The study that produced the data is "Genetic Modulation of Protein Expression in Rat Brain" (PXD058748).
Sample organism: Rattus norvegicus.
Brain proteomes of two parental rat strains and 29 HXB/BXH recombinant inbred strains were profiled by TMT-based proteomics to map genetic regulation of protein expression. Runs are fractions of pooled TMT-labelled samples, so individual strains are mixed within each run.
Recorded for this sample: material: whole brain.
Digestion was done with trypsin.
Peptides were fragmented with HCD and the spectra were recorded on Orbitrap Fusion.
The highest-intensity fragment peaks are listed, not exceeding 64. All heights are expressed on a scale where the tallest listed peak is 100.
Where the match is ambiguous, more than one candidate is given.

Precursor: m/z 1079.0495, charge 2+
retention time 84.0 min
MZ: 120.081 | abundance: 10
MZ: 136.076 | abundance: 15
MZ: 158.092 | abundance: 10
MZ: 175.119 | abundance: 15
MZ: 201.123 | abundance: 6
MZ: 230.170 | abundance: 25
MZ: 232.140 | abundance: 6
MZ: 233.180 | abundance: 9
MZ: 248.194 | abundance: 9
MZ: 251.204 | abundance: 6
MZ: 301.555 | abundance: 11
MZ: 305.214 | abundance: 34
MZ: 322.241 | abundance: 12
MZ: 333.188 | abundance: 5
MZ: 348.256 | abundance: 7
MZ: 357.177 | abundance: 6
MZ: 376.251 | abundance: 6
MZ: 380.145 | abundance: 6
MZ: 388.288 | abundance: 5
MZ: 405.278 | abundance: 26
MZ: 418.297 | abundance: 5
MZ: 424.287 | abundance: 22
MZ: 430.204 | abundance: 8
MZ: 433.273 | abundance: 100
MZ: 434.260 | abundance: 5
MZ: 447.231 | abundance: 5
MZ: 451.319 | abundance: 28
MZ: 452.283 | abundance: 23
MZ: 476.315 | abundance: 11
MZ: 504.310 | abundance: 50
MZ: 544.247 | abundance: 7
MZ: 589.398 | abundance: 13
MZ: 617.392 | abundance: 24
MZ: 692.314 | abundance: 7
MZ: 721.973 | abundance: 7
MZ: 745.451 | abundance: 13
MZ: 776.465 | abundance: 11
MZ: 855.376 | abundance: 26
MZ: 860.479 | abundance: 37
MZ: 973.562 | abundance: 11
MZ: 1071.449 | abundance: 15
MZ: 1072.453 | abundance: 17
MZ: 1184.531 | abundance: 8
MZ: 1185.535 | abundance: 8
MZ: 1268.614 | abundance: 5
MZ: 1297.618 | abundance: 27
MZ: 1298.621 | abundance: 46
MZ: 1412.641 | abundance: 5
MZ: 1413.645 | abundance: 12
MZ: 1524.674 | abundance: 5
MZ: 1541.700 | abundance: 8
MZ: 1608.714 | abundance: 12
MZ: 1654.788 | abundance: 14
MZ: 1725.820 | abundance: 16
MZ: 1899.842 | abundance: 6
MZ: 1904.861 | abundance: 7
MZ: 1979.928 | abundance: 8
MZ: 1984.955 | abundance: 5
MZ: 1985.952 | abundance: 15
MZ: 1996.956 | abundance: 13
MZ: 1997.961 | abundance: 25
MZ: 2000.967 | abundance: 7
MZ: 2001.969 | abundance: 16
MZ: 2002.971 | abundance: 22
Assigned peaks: y1 at 175.119, y2 at 232.140, y3 at 333.188, y4 at 447.231, y6 at 692.314, y7 at 855.376, y9 at 1071.449, y10 at 1184.531, y11 at 1297.618, y12 at 1412.641, b1 at 433.273, b2 at 504.310, b3 at 617.392, b4 at 745.451, b5 at 860.479, b6 at 973.562, y1-NH3 at 158.092, y4-NH3 at 430.204, y5-NH3 at 544.247, a1 at 405.278, a2 at 476.315, a3 at 589.398, internal LS at 201.123, internal LQD at 357.177, internal SEY at 380.145, imm Y at 136.076, whole tag at 305.214, y9 M+1 at 1072.453, y10 M+1 at 1185.535
Best hit: [TMTpro]-QALQDLLSEYMNNTGR - 0.99
Modifications: a TMTpro tag on the N-terminus | Elemental formula: C85[13C]7H150N24[15N]2O31S | Monoisotopic mass: 2156.0857 Da | Precursor mass error: -0.6 ppm | Matched intensity: 54% | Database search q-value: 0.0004 | Protein match: Catenin alpha-2 (Ctnna2, A0ABK0LFY4) | Taxon: Rattus norvegicus | Residues whose order the peaks leave open: S8-E9, M11-N12